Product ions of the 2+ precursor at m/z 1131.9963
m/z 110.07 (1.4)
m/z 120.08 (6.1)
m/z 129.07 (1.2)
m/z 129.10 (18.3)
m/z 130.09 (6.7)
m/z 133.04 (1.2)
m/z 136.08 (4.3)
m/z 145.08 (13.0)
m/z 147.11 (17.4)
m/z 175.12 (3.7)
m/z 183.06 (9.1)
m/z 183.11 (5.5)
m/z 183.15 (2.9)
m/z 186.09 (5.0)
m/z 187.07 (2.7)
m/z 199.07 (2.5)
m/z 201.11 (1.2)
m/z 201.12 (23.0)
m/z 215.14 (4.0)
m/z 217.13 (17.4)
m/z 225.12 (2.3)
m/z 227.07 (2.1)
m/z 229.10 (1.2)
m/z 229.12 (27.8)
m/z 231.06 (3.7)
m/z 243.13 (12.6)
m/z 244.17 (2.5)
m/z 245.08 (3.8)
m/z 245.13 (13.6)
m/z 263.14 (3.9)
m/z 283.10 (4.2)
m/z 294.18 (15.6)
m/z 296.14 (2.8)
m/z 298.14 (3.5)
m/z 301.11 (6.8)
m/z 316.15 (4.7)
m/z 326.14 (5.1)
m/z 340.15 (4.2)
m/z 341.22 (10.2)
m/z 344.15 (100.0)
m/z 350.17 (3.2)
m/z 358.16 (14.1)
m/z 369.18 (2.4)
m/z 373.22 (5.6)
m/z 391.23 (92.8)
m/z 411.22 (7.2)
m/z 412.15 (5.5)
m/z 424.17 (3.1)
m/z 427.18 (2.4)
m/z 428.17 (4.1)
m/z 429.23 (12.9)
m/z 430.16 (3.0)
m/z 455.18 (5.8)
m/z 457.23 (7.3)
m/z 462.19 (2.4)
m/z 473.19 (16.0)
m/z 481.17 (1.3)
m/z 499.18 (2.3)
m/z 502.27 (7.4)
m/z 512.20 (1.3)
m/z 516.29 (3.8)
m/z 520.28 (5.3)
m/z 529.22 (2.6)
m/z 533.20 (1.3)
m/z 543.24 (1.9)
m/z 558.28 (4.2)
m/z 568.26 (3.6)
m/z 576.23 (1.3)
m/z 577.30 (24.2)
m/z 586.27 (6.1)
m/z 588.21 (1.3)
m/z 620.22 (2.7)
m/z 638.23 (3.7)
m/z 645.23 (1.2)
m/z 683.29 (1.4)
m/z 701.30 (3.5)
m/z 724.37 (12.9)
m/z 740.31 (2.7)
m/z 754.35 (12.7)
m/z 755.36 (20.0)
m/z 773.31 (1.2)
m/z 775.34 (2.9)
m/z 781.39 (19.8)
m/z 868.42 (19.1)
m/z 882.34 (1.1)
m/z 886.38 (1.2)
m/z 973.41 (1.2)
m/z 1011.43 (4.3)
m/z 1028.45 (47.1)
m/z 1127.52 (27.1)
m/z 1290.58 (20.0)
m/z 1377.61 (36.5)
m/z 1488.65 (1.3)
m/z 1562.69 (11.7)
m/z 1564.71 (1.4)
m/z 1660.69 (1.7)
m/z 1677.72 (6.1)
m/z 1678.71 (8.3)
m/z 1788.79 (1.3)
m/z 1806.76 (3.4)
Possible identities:
1) LDDLEDGQSYVC(cam)SGFGEPFK, 0.99
Chemical formula: C99H143N23O36S
Monoisotopic mass: 2261.9787 Da
Explained intensity: 82%
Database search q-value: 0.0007
Fragment annotation: y1 at 147.11 | y2 at 294.18 | y3 at 391.23 | y4 at 520.28 | y5 at 577.30 | y6 at 724.37 | y7 at 781.39 | y8 at 868.42 | y9 at 1028.45 | y10 at 1127.52 | y11 at 1290.58 | y12 at 1377.61 | y14 at 1562.69 | y15 at 1677.72 | y16 at 1806.76 | b2 at 229.12 | b3 at 344.15 | b4 at 457.23 | b5 at 586.27 | b6 at 701.30 | b8 at 886.38 | b9 at 973.41 | y1-H2O at 129.10 | y1-NH3 at 130.09 | y3-H2O at 373.22 | y4-H2O at 502.27 | y9-NH3 at 1011.43 | y13-NH3 at 1488.65 | y15-NH3 at 1660.69 | b3-H2O at 326.14 | b5-H2O at 568.26 | b6-H2O at 683.29 | b7-H2O at 740.31 | a2 at 201.12 | a3 at 316.15 | a4 at 429.23 | a5 at 558.28 | int(GQ) at 186.09 | int(GE) at 187.07 | int(LE-CO) at 215.14 | int(PF-CO) at 217.13 | int(LE-H2O) at 225.12 | int(ED-H2O) at 227.07 | int(DD) at 231.06 | int(LE) at 243.13 | int(ED) at 245.08 | int(PF) at 245.13 | int(YV) at 263.14 | int(DGQ) at 301.11 | int(DLE-H2O) at 340.15 | int(SYV) at 350.17 | int(DLE) at 358.16 | int(EDGQ) at 430.16 | int(DDLE) at 473.19 | immonium F at 120.08 | immonium C(cam) at 133.04 | immonium Y at 136.08 | y15 isotope at 1678.71

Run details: Species listed for the study: Spodoptera frugiperda and Trichoplusia ni. Recorded for this sample: strain: Sf21; material: cells; extract: tryptic peptides, high pH reversed-phase prefractionated; method: MaxQuant Andromeda peak list, HCD FTMS. enzyme=trypsin. Where isotope peaks gave a fragment's charge, it was converted to its singly charged m/z.